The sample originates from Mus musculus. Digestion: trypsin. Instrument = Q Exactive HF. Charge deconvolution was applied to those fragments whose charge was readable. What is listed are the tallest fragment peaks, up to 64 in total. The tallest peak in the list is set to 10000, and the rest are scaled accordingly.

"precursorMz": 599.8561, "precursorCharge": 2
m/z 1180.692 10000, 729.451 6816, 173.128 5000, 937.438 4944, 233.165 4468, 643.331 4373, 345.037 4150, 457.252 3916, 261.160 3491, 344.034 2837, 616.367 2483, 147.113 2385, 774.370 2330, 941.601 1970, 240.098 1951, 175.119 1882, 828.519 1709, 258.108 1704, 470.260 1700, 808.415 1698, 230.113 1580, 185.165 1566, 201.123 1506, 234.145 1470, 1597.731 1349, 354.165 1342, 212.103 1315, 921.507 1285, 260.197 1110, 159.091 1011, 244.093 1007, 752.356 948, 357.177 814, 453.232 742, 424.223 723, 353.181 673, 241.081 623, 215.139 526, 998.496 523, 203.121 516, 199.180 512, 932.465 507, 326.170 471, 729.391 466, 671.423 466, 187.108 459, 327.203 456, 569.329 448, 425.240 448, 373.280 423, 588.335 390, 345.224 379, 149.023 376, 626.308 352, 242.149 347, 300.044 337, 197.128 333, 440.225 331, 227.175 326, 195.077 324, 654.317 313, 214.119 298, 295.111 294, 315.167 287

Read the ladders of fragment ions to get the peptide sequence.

Precursor at m/z 599.8561 and 2+, hence neutral mass 1197.698 Da.

In the y series, reading runs from the C-terminus and begins at water plus a proton (19.018):
y1 147.113: +128.095 = K
y2 260.197: +113.084 = L/I
y3 373.280: +113.083 = L/I
y5 616.367: +243.087 = a gap (could be D + Q, or E + N, or G + W, in either order)
y6 729.451: +113.084 = L/I
y7 828.519: +99.068 = V
y8 941.601: +113.082 = L/I
Mass difference, last y ion to MH+: 257.10 = a gap (could be A + W, or E + Q, in either order)

We read the b series from the N-terminus, starting from a proton (1.007):
b2 258.108: +257.101 = a gap (could be A + W, or E + Q, in either order)
b4 470.260: +212.152 = a gap (could be L/I + V, in either order)

Combined: [257.101 Da]LVL[243.087 Da]LLK. These steps give only the mass of each gap. Each L may be isoleucine.

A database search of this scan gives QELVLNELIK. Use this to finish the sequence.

Gap 257.101 -> QE (257.101)
Gap 243.087 -> NE (243.086)
Calculated mass 1197.697 Da; observed 1197.698 Da.

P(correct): 99%
Assigned peaks: y1+ 147.113 | y2+ 260.197 | y3+ 373.280 | y5+ 616.367 | y6+ 729.451 | y7+ 828.519 | y8+ 941.601 | b2+ 258.108 | b4+ 470.260 | b2-H2O+ 240.098 | b2-NH3+ 241.081 | b3-H2O+ 353.181 | b3-NH3+ 354.165 | b4-NH3+ 453.232 | b7-H2O+ 808.415 | b8-H2O+ 921.507 | a2+ 230.113 | VLN internal 327.203 | LNE internal 357.177